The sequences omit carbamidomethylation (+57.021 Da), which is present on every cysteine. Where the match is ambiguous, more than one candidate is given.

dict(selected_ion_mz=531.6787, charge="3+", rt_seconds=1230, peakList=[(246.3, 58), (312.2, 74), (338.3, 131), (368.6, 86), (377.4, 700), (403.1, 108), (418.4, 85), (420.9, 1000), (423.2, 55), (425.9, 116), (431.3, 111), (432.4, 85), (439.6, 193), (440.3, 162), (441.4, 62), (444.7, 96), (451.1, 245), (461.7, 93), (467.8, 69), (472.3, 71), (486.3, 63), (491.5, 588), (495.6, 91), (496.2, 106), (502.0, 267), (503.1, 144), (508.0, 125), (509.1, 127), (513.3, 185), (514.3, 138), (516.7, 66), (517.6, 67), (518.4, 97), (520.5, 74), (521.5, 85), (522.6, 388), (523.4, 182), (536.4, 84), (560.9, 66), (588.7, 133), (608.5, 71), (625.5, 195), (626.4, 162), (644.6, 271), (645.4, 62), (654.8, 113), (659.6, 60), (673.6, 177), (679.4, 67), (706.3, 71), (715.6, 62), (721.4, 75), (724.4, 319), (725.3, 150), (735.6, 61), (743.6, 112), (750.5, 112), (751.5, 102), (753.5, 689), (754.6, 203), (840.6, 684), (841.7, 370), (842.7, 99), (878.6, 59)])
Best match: KRPATAKPVLLGITK (prob. 99%)
Modified residues: none
Molecular formula: C73H133N21O18
Calculated mass: 1592.0137 Da
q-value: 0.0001
Source protein: DNA-directed RNA polymerase subunit beta' (rpoC, P60284)
Location: 1115-1129
Organism: Staphylococcus aureus
Precursor neutral mass: 1592.014 Da
Stretches of unproven order: K1-R2, P3-T5, G12-I13
Peaks accounted for: 420.9 is y8²⁺, 377.4 is b7²⁺, 753.5 is b7, 840.6 is y8, 841.7 is y8 M+1, 724.4 is b14²⁺, 644.6 is y6, 754.6 is b7 M+1, 625.5 is b6, 513.3 is y5-H2O, 673.6 is b13²⁺, 588.7 is b11²⁺, 425.9 is b8²⁺, 654.8 is y13²⁺, 743.6 is y7, 418.4 is y4, 536.4 is b5-H2O, 520.5 is y10²⁺, 645.4 is y6 M+1

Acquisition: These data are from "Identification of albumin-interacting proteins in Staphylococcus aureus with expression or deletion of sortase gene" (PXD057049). Biological source: Staphylococcus aureus. Sample conditions: genotype: wild type; treatment: albumin bait; extract: albumin pull-down. The peptides come from proteins digested with trypsin. For these measurements the instrument was LTQ Orbitrap Elite and fragmentation was done by CID. Fragment masses are of low resolution, good to about 0.5 m/z.